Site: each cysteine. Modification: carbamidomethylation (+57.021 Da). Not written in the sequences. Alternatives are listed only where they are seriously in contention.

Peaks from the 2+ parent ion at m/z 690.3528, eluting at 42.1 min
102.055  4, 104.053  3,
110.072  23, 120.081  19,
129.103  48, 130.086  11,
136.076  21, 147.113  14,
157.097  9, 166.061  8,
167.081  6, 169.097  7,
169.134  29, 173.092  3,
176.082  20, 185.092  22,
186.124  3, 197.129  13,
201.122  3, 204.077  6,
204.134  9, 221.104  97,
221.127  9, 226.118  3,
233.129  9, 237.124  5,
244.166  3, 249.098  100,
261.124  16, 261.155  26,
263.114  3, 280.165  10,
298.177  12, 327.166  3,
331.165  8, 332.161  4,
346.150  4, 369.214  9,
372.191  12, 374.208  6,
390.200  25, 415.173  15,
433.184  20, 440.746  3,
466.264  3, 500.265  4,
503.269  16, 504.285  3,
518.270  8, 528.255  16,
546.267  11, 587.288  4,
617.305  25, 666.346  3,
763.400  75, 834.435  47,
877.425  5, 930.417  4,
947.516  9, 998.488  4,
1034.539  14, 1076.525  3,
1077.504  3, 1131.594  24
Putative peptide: (pyro)-QHPSIAPYIEGGK (0.99)
Formula: C63H94N16O19
Calculated mass: 1378.6881 Da
Intensity explained: 80%
Annotated peaks:
m/z 102.055: immonium E
m/z 110.072: immonium H
m/z 129.103: y1-H2O
m/z 130.086: y1-NH3
m/z 136.076: immonium Y
m/z 147.113: y1
m/z 157.097: int. PS-CO
m/z 167.081: int. PS-H2O
m/z 169.097: int. AP
m/z 185.092: int. PS
m/z 186.124: y2-H2O
m/z 201.122: int. SI
m/z 204.134: y2
m/z 221.104: a2
m/z 233.129: int. PY-CO
m/z 249.098: b2
m/z 261.124: int. PY
m/z 261.155: y3
m/z 280.165: int. PSI-H2O
m/z 298.177: int. PSI
m/z 332.161: int. APY
m/z 346.150: b3
m/z 369.214: int. PSIA
m/z 372.191: y4-H2O
m/z 374.208: int. PYI
m/z 390.200: y4
m/z 415.173: b4-H2O
m/z 433.184: b4
m/z 466.264: int. PSIAP
m/z 518.270: a5
m/z 528.255: b5-H2O
m/z 546.267: b5
m/z 617.305: b6
m/z 666.346: y6
m/z 763.400: y7
m/z 834.435: y8
m/z 877.425: b8
m/z 947.516: y9
m/z 1131.594: y11

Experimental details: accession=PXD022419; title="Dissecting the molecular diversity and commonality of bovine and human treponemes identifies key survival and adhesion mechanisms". Experimental condition: organism: Treponema pedis; material: cell pellet. Digestion: trypsin. Source instrument: Q Exactive.